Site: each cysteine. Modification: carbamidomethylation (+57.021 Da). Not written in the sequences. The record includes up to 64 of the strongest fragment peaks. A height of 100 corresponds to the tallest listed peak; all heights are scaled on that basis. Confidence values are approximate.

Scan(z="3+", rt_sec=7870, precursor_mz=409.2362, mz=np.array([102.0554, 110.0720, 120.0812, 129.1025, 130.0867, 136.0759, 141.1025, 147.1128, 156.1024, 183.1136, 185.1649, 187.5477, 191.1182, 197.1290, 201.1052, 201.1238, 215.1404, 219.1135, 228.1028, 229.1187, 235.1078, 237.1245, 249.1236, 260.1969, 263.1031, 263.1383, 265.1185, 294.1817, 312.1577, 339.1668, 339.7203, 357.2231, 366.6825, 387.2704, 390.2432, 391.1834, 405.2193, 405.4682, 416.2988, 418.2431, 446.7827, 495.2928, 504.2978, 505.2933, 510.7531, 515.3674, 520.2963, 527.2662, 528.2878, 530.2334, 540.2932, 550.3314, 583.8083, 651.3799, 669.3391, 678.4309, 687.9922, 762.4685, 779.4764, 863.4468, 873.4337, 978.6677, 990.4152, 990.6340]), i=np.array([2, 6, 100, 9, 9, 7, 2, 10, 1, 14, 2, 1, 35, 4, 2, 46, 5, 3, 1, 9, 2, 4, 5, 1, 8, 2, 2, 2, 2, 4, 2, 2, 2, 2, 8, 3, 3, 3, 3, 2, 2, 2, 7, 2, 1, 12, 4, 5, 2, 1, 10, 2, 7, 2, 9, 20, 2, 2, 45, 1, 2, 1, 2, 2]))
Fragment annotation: immonium F 120.08 | int DI-CO 201.12 | y6+ 779.48 | a2+ 191.12 | y5+ 678.43 | y4+ 515.37 | b9++ 540.29 | y1+ 147.11 | int DI 229.12 | y1-NH3+ 130.09 | y1-H2O+ 129.10 | y6++ 390.24 | int FD 263.10 | immonium Y 136.08 | y8++ 504.30 | int IT 215.14 | int IT-H2O 197.13 | int TY-CO 237.12 | y3+ 416.30 | b2+ 219.11 | y5++ 339.72 | y7++ 446.78 | b2-H2O+ 201.11 | int YV 263.14 | y8-H2O++ 495.29 | int TY 265.12 | int FD-CO 235.11 | y2+ 260.20
Candidates: {"AFDITYVRLK": 0.99}
Modified residues: none
Formula: C58H92N14O15
Precursor mass error: +0.1 ppm
Bond coverage: 8 of 9
Source protein: Laminin subunit gamma-1 (LAMC1, P11047)
Measured neutral mass: 1224.687 Da
Residues the ladder does not order: A1-F2

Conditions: This sample is of Homo sapiens origin. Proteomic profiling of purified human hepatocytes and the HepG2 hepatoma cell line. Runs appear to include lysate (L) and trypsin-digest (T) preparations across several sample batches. Digest: trypsin. The experiment used HCD for fragmentation.